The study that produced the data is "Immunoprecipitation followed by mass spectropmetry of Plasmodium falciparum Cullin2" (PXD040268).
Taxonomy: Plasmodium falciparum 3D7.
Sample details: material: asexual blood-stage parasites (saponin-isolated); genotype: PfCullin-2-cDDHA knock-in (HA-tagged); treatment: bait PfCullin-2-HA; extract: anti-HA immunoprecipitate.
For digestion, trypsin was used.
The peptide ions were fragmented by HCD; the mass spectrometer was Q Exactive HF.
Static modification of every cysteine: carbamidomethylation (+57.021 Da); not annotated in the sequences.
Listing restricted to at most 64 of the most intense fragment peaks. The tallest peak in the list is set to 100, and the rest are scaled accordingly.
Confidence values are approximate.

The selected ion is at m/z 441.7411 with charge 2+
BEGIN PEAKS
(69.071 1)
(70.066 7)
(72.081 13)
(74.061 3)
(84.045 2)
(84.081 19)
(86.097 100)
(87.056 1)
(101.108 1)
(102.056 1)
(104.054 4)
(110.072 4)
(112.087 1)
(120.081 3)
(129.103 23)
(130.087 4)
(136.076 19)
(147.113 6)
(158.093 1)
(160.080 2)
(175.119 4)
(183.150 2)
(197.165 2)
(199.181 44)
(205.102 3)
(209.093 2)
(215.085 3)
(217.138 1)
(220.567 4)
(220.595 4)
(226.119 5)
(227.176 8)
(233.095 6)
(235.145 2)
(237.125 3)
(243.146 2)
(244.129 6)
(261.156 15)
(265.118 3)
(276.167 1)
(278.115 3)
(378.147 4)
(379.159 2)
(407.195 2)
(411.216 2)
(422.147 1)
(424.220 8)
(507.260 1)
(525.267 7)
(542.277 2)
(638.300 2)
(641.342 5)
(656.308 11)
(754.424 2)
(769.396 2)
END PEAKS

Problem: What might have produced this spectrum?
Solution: {"LIMTYNK": "99%"}

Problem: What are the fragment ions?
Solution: [(74.061, "immonium T"), (84.081, "immonium K-NH3"), (86.097, "immonium L/I"), (87.056, "immonium N"), (101.108, "immonium K"), (104.054, "immonium M"), (129.103, "y1-H2O"), (130.087, "y1-NH3"), (136.076, "immonium Y"), (147.113, "y1"), (199.181, "a2"), (205.102, "MT-CO internal"), (215.085, "MT-H2O internal"), (227.176, "b2"), (233.095, "MT internal"), (237.125, "TY-CO internal"), (243.146, "y2-H2O"), (244.129, "y2-NH3"), (261.156, "y2"), (265.118, "TY internal"), (278.115, "YN internal"), (379.159, "TYN internal"), (407.195, "y3-NH3"), (424.220, "y3"), (507.260, "y4-H2O"), (525.267, "y4"), (638.300, "y5-H2O"), (656.308, "y5"), (769.396, "y6")]

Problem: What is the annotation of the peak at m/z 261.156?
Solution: The peak at m/z 261.156 is y2: the last 2 residues (NK), charge 1+.